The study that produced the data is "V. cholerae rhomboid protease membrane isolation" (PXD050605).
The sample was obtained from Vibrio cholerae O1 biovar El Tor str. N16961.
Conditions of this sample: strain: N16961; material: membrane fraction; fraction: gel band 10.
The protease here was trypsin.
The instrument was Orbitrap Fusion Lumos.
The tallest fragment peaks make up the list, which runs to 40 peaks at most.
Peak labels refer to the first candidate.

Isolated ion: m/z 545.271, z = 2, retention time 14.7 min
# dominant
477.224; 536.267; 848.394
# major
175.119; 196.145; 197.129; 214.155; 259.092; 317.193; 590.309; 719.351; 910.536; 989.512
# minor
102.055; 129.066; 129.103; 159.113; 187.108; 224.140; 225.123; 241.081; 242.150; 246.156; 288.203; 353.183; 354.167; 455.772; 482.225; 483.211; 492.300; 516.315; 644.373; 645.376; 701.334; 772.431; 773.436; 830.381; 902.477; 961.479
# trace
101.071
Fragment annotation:
175.119  y1 +R
246.156  y2 +A
317.193  y3 +A
477.224  y4 +C(cam)
590.309  y5 +I
719.351  y6 +E
848.394  y7 +E
961.479  y8 +I
242.150  b2 +QI
701.334  y6-H2O
830.381  y7-H2O
224.140  b2-H2O
225.123  b2-NH3
353.183  b3-H2O
354.167  b3-NH3
482.225  b4-H2O
483.211  b4-NH3
101.071  a1
214.155  a2
536.267  parent-H2O^2
241.081  internal-EE-H2O
259.092  internal-EE
102.055  Imm-E
Peptide: QIEEIC(cam)AAR
Certainty: near certain, 99%
Mods: carbamidomethylation on C6
Calculated mass: 1088.5284 Da
Bond coverage: 8 of 8
Order not fixed by the main ion series: none